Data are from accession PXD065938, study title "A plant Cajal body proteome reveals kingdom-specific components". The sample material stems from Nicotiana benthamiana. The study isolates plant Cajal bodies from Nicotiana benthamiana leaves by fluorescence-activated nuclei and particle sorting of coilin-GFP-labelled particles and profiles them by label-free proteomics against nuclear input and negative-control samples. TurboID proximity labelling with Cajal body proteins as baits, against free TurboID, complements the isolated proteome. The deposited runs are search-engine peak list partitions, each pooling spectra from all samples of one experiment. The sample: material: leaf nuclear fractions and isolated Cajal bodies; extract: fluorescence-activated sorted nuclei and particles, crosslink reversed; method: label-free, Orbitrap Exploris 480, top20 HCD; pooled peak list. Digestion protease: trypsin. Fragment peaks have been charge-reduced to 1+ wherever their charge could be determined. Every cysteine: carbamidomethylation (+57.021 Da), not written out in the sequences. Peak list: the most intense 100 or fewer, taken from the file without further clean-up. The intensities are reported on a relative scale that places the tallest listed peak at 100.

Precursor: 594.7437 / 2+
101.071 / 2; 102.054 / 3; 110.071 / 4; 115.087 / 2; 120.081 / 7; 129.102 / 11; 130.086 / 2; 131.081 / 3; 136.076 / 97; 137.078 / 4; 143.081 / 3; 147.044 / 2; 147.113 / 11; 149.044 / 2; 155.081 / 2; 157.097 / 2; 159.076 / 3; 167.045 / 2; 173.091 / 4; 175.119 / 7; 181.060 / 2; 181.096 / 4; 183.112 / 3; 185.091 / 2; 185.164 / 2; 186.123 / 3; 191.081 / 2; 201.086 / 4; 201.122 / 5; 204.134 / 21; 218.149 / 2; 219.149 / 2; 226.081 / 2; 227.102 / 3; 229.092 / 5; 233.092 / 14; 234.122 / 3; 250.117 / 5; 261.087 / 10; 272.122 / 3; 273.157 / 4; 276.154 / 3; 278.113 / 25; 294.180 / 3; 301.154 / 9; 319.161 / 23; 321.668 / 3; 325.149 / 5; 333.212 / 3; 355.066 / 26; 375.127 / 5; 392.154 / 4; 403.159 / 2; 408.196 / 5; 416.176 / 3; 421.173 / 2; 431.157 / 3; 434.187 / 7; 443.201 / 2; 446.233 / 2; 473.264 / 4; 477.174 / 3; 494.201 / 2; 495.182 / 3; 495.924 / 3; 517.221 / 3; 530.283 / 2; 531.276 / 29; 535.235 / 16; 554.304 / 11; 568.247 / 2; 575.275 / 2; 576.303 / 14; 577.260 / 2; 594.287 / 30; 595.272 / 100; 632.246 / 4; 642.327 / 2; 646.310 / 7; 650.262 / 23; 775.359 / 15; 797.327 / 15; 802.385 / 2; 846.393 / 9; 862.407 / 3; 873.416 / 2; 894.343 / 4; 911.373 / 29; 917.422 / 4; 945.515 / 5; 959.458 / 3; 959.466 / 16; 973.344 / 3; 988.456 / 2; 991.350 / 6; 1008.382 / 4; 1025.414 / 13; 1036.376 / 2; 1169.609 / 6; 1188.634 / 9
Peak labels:
147.113,y1 +K
204.134,y2 +G
319.161,y3 +N[Deamidated]
434.187,y4 +D
535.235,y5 +T
650.262,y6 +D
797.327,y7 +F
911.373,y8 +N
1025.414,y9 +N
278.113,b2 +YN
392.154,b3 +N
129.102,y1-H2O
130.086,y1-NH3
186.123,y2-H2O
416.176,y4-H2O
517.221,y5-H2O
632.246,y6-H2O
894.343,y8-NH3
1008.382,y9-NH3
261.087,b2-NH3
375.127,b3-NH3
250.117,a2
229.092,internal NN
120.081,imm. F
136.076,imm. Y
137.078,imm. Y iso1
Putative peptide: YNNFDTDN[Deamidated]GK [high, 99%]
Modified residues: deamidation on N8; Mass error: -0.2 ppm; Matched intensity: 43%; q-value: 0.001; Neutral mass: 1187.473 Da